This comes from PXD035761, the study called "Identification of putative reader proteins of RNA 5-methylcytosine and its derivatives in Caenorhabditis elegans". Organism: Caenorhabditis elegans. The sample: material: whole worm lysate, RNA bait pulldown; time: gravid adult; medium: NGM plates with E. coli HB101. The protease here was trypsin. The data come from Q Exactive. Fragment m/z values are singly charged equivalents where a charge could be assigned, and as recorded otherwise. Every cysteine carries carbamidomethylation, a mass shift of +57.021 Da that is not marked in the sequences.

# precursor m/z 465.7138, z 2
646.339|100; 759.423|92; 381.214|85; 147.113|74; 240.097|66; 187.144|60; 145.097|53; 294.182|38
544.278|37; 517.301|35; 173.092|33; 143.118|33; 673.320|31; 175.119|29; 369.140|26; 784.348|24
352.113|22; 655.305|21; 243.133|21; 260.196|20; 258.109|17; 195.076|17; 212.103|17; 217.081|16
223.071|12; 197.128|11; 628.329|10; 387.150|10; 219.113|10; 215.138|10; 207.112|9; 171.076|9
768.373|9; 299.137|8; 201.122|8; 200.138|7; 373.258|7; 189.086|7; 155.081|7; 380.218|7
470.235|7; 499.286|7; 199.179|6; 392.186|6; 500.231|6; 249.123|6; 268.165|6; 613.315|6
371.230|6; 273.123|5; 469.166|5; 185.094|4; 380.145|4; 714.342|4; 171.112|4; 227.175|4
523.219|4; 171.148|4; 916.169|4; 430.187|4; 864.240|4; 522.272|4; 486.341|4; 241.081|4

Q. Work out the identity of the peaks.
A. 147.113 y1; 240.097 b2-H2O; 241.081 b2-NH3; 258.109 b2; 294.182 y2; 369.140 b3-H2O; 380.145 EYS internal; 381.214 y3; 387.150 b3; 392.186 y6-H2O²⁺; 544.278 y4; 655.305 y5-H2O; 673.320 y5; 784.348 y6-NH3

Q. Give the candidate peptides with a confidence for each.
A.
1) EQEYSFK - 0.99

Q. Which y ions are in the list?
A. y1, y2, y3, y4 and y5.

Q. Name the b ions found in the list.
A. b2 and b3.